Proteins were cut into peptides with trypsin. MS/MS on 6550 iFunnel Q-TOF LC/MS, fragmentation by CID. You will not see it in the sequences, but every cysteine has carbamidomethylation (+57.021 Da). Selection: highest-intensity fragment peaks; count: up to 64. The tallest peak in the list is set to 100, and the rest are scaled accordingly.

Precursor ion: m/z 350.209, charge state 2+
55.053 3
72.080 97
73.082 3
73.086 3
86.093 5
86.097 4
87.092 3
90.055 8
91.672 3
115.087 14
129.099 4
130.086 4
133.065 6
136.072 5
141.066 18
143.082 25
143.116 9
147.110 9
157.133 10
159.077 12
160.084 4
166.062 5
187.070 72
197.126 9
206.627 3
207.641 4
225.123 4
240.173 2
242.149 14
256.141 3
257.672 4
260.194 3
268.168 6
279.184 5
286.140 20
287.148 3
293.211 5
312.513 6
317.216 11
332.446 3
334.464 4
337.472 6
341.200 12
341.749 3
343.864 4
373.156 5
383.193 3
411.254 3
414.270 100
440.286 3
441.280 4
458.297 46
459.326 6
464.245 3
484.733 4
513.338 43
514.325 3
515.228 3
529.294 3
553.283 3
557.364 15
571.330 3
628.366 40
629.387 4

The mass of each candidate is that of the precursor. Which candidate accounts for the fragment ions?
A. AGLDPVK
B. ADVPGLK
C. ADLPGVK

Option: B; peptide: ADVPGLK. Matched fragment ions of the b and y series: 2 for A, 9 for B and 3 for C.

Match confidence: good
Peak identities:
72.080 → imm(V)
73.082 → imm(V) M+1
86.097 → imm(L/I)
130.086 → y1-NH3
159.077 → a2
187.070 → b2
197.126 → int VP
207.641 → y4++
260.194 → y2
286.140 → b3
317.216 → y3
341.200 → precursor-H2O++
383.193 → b4
414.270 → y4
513.338 → y5
628.366 → y6